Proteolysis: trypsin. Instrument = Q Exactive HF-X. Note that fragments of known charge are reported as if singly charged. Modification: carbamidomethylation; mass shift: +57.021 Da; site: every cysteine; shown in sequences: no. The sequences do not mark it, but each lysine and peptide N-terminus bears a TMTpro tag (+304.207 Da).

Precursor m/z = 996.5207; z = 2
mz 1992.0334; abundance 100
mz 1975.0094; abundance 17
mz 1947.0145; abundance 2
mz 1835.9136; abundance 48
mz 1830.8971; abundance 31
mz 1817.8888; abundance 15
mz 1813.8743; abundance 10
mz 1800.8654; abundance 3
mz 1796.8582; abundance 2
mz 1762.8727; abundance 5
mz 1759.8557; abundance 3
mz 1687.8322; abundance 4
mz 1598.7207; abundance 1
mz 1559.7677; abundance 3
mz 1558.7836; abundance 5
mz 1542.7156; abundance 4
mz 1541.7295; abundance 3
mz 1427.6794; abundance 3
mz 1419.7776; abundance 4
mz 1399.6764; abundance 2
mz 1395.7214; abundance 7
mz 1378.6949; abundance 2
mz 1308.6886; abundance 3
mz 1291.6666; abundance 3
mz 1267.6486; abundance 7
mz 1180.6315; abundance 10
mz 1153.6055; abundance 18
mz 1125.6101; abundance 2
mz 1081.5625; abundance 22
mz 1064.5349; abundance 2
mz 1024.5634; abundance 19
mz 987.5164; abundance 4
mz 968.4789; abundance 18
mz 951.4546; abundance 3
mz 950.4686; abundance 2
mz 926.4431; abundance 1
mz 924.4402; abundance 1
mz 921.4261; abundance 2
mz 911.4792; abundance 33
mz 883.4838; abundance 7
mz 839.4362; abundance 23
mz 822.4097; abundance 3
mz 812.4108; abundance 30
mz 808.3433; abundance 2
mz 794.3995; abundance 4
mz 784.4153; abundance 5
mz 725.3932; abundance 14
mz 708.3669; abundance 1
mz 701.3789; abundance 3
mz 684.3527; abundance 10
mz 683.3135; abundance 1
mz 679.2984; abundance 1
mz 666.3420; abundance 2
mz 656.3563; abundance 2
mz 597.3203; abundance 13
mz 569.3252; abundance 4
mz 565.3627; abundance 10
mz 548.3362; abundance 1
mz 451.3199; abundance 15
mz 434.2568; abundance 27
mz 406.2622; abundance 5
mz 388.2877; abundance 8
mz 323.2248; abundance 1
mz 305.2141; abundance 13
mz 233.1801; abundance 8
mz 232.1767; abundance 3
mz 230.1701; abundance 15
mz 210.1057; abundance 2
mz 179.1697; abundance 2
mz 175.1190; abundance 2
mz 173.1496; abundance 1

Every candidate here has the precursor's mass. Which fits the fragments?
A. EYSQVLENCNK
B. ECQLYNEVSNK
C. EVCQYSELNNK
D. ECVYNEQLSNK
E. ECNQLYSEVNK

Answer: A

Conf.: near certain
Labelled peaks: 305.2141 intact tag, 406.2622 a1, 434.2568 b1, 451.3199 y1, 548.3362 y2-NH3, 565.3627 y2, 569.3252 a2, 597.3203 b2, 656.3563 a3, 666.3420 b3-H2O, 684.3527 b3, 708.3669 y3-NH3, 725.3932 y3, 784.4153 a4, 794.3995 b4-H2O, 812.4108 b4, 822.4097 y4-NH3, 839.4362 y4, 883.4838 a5, 911.4792 b5, 950.4686 y5-H2O, 951.4546 y5-NH3, 968.4789 y5, 987.5164 prec-H2O²⁺, 1024.5634 b6, 1064.5349 y6-NH3, 1081.5625 y6, 1125.6101 a7, 1153.6055 b7, 1180.6315 y7, 1267.6486 b8, 1291.6666 y8-NH3, 1308.6886 y8, 1378.6949 y9-NH3, 1395.7214 y9, 1399.6764 a9, 1427.6794 b9, 1541.7295 b10, 1558.7836 y10, 1992.0334 prec